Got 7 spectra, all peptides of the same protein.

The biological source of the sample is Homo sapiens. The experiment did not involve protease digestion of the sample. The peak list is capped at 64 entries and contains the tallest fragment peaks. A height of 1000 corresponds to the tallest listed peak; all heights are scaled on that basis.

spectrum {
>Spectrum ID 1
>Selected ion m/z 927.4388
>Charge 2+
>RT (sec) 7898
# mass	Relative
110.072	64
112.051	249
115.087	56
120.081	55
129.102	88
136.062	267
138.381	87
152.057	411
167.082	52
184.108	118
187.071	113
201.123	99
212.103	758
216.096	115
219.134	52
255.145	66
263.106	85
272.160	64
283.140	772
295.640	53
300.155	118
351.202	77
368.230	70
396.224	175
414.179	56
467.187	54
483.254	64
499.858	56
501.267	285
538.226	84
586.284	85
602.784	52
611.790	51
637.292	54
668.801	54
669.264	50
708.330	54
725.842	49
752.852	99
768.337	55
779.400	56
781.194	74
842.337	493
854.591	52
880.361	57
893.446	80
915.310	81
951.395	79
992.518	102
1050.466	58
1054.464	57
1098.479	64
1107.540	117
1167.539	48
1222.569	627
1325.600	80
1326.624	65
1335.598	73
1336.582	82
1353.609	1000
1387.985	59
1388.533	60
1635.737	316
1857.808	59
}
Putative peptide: DALTNAVAHVDDMPNALS - almost certain, 99%
Peak annotations: y2 +LS at 219.134, y5 +PNA at 501.267, y10 at 1098.479, b2 +DA at 187.071, b3 +L at 300.155, b6 +TNA at 586.284, b9 +VAH at 893.446, b10 +V at 992.518, b11 +D at 1107.540, b12 +D at 1222.569, b12++ at 611.790, b13 +M at 1353.609, b14++ +P at 725.842, b16 +NA at 1635.737, y2-H2O at 201.123, y5-H2O at 483.254, b12-H2O++ at 602.784, b13-H2O at 1335.598, b13-NH3 at 1336.582, b13-NH3++ at 668.801, a3 at 272.160, int. PNA at 283.140, int. PNAL at 396.224, int. MPNA at 414.179, int. HVDD at 467.187, immonium H at 110.072

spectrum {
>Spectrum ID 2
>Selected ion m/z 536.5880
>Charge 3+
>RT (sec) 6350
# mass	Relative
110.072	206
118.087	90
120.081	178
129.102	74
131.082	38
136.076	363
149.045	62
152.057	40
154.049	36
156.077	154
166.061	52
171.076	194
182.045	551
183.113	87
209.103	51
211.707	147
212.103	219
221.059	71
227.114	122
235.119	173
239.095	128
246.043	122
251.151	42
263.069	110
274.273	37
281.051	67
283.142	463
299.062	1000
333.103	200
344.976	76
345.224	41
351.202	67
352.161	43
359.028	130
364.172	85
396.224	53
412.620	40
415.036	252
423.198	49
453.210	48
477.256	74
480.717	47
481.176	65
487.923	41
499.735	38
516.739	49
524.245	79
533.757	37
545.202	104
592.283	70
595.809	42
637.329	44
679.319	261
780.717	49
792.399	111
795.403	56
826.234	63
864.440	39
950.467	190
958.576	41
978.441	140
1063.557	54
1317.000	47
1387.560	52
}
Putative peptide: DM[+15.9949]PNALSALSDLHAH - almost certain, 99%
Peak annotations: y1 +H at 156.077, y2 +A at 227.114, y3 +H at 364.172, y4 +L at 477.256, y5 +D at 592.283, y6 +S at 679.319, y7 +L at 792.399, y9 +SA at 950.467, y10 +L at 1063.557, b2 +DM[+15.9949] at 263.069, b5 +PNA at 545.202, y2-H2O at 209.103, immonium H at 110.072

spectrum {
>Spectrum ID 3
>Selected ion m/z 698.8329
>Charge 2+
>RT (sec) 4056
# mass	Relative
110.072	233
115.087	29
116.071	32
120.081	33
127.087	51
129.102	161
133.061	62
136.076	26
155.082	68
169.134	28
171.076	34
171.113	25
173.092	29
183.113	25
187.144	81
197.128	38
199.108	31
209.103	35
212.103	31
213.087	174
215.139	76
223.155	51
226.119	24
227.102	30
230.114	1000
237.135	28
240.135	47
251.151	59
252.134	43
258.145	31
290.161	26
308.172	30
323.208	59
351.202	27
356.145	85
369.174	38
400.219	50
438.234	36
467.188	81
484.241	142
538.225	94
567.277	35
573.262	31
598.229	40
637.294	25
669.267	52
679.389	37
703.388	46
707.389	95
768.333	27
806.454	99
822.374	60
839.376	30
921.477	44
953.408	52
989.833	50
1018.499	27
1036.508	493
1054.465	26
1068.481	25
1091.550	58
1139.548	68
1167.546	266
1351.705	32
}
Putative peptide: LTNAVAHVDDMPN - almost certain, 99%
Peak annotations: y1 +N at 133.061, y2 +P at 230.114, y10 at 1068.481, b2 +LT at 215.139, b4 +NA at 400.219, b7 +VAH at 707.389, b8 +V at 806.454, b9 +D at 921.477, b10 +D at 1036.508, b11 +M at 1167.546, y2-H2O at 212.103, y2-NH3 at 213.087, b2-H2O at 197.128, b10-H2O at 1018.499, a2 at 187.144, a7 at 679.389, a11 at 1139.548, int. AV at 171.113, int. AH at 209.103, int. HV at 237.135, int. VAH at 308.172, int. HVDD at 467.188, immonium H at 110.072

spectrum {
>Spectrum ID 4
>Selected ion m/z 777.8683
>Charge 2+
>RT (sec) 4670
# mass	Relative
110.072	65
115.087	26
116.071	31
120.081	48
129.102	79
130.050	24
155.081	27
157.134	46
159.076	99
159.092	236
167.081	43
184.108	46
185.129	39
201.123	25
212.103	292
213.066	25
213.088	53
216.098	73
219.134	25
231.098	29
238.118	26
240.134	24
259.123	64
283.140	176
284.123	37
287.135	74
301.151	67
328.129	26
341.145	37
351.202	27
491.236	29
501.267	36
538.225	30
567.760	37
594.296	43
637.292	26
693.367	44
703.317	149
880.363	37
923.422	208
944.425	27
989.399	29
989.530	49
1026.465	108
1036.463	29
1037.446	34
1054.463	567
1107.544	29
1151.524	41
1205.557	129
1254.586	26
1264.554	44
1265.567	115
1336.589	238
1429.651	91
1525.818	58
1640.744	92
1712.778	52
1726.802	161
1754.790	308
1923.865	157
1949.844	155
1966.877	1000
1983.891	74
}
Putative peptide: TNAVAHVDDMPNALS - almost certain, 99%
Peak annotations: y2 +LS at 219.134, y5 +PNA at 501.267, b2 +TN at 216.098, b3 +A at 287.135, b6 +VAH at 594.296, b7 +V at 693.367, b9 +DD at 923.422, b10 +M at 1054.463, b11 +P at 1151.524, b12 +N at 1265.567, b13 +A at 1336.589, y2-H2O at 201.123, a10 at 1026.465, int. PNA at 283.140, immonium H at 110.072

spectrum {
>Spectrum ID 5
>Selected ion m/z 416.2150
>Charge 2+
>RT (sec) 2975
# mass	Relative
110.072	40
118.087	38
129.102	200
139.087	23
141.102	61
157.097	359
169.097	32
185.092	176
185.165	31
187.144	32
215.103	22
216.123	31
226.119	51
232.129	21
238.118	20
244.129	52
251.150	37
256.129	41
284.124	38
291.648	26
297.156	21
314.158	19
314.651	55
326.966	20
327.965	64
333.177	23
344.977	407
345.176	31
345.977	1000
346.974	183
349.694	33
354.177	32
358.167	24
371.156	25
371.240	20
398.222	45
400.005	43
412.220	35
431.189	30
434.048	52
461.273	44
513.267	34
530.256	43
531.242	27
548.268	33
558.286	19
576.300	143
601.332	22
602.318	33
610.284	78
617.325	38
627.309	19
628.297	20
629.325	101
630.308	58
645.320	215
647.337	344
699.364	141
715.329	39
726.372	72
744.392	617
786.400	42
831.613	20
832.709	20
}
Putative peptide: SPADKTNV - almost certain, 99%
Peak annotations: y1 +V at 118.087, y2 +N at 232.129, y3 +T at 333.177, y4 +K at 461.273, y5 +D at 576.300, y6 +A at 647.337, y7 +P at 744.392, b2 +SP at 185.092, b3 +A at 256.129, b4 +D at 371.156, y2-NH3 at 215.103, y5-H2O at 558.286, y6-H2O at 629.325, y6-NH3 at 630.308, y7-H2O at 726.372, b3-H2O at 238.118, b6-H2O++ at 291.648, a2 at 157.097, int. PAD at 284.124, int. DKT at 345.176, int. PADK at 412.220, int. PADKT at 513.267, int. PADKTN at 627.309

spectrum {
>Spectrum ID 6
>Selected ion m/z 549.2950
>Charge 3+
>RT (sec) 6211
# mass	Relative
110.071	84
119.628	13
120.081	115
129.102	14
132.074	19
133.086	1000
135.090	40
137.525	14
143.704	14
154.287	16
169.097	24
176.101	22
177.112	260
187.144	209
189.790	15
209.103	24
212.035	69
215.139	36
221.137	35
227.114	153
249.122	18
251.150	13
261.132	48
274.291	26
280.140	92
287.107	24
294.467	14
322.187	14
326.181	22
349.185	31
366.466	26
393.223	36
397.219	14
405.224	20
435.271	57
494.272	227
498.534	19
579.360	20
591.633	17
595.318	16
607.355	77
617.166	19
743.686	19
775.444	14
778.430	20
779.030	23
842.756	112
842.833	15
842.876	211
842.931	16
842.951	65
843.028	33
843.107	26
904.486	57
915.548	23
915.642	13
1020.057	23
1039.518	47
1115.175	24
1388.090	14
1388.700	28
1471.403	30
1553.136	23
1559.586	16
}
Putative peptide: TLAAHLPAEFTPAVHA - almost certain, 99%
Peak annotations: y2 +HA at 227.114, y3 +V at 326.181, y4 +A at 397.219, y6 +TP at 595.318, y10 at 1039.518, b2 +TL at 215.139, b5 +AAH at 494.272, b6 +L at 607.355, b8 +PA at 775.444, b9 +E at 904.486, y2-H2O at 209.103, a2 at 187.144, a6 at 579.360, int. AAH at 280.140, int. AHL at 322.187, int. LAAH at 393.223, int. PAVH at 405.224, immonium H at 110.071, immonium F at 120.081

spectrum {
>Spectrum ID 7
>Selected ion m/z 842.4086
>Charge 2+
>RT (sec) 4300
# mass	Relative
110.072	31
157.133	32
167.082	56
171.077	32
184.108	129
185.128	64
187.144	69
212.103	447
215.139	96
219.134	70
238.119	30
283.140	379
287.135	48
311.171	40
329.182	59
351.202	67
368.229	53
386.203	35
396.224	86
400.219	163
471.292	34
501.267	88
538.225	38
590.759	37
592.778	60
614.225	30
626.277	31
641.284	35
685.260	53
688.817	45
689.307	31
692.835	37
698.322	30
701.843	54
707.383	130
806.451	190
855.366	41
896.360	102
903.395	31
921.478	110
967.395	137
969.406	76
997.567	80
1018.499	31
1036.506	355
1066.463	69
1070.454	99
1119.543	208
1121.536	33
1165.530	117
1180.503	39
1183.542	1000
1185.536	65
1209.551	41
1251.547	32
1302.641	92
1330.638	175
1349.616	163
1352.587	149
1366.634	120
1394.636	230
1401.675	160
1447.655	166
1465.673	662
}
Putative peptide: LTNAVAHVDDM[+15.9949]PNALS - almost certain, 99%
Peak annotations: y2 +LS at 219.134, y5 +PNA at 501.267, b2 +LT at 215.139, b3 +N at 329.182, b4 +A at 400.219, b7 +VAH at 707.383, b8 +V at 806.451, b9 +D at 921.478, b10 +D at 1036.506, b11 +M[+15.9949] at 1183.542, b13 +PN at 1394.636, b14 +A at 1465.673, y4-H2O at 386.203, b3-H2O at 311.171, b10-H2O at 1018.499, b11-CH4SO at 1119.543, b11-H2O at 1165.530, b13-CH4SO at 1330.638, b13-H2O++ at 688.817, b13-NH3++ at 689.307, b14-CH4SO at 1401.675, b14-H2O at 1447.655, a2 at 187.144, a13 at 1366.634, int. AL-CO at 157.133, int. PN-CO at 184.108, int. AL at 185.128, int. PN at 212.103, int. PNA at 283.140, int. TNA at 287.135, int. PNAL at 396.224, immonium H at 110.072

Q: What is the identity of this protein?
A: Hemoglobin subunit alpha (HBA1, P69905).

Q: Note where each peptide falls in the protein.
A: SPADKTNV (4-11), DALTNAVAHVDDMPNALS (65-82), LTNAVAHVDDMPN (67-79), LTNAVAHVDDMPNALS (67-82), TNAVAHVDDMPNALS (68-82), DMPNALSALSDLHAH (76-90), TLAAHLPAEFTPAVHA (109-124).

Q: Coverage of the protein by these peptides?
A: That is 50 of 142 residues, so 35%.